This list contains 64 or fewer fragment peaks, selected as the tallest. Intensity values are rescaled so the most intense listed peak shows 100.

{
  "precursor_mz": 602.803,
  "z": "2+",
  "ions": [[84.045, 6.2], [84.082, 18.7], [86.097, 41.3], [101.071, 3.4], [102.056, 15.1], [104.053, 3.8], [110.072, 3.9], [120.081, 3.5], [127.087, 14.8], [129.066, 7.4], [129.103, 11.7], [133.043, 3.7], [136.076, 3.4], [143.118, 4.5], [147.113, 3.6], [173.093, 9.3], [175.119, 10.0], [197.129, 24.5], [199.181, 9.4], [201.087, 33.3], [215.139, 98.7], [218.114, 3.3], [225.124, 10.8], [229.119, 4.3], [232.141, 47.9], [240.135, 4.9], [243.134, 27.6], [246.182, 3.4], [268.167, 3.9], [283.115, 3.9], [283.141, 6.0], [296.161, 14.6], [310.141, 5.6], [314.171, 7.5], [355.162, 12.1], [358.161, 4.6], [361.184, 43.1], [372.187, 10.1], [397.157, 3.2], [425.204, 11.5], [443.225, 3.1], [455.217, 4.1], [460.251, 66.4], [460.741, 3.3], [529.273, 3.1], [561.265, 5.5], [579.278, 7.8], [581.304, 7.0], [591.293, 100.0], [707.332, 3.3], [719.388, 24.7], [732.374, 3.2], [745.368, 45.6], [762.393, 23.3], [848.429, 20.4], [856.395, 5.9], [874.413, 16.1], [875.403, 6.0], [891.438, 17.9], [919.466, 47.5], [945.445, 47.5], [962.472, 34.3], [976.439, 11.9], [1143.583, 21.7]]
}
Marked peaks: 175.119 y1 +R | 232.141 y2 +G | 361.184 y3 +E | 460.251 y4 +V | 591.293 y5 +M | 762.393 y6 +K(carb) | 891.438 y7 +E | 962.472 y8 +A | 243.134 b2 +EI | 314.171 b3 +A | 443.225 y4-NH3 | 874.413 y7-NH3 | 945.445 y8-NH3 | 529.273 y9-H2O++ | 225.124 b2-H2O | 296.161 b3-H2O | 425.204 b4-H2O | 102.056 a1 | 215.139 a2 | 173.093 int(AE-CO) | 201.087 int(AE) | 229.119 int(VE) | 372.187 int(AEK(carb)) | 84.045 imm E-H2O | 86.097 imm L/I | 104.053 imm M
Rank 1: EIAEK(carb)MVEGR
P(correct): 90%
Molecular formula: C49H85N15O18S
Matched intensity: 65%
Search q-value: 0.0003
Source protein: Elongation factor Ts (tsf, A0ABD0BS32)
Species: Enterobacter cloacae
Residues whose order the peaks leave open: E1-I2

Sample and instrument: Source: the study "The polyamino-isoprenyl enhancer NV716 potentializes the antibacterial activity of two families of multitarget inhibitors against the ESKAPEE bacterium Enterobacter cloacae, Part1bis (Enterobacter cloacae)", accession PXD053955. The biological material was derived from Enterobacter cloacae. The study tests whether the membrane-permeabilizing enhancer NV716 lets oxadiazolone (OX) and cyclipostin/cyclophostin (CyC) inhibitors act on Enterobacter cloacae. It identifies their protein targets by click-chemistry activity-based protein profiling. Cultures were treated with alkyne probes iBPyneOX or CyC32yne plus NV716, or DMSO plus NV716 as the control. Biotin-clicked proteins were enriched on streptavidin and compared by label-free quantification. Conditions of this sample: strain: ATCC 23355; material: cell lysate; extract: streptavidin enrichment of click-labelled proteins. Protein cleavage by trypsin. Source instrument: Q Exactive Plus. Multiply charged fragments may be listed at their singly charged m/z, since the data were charge-deconvoluted.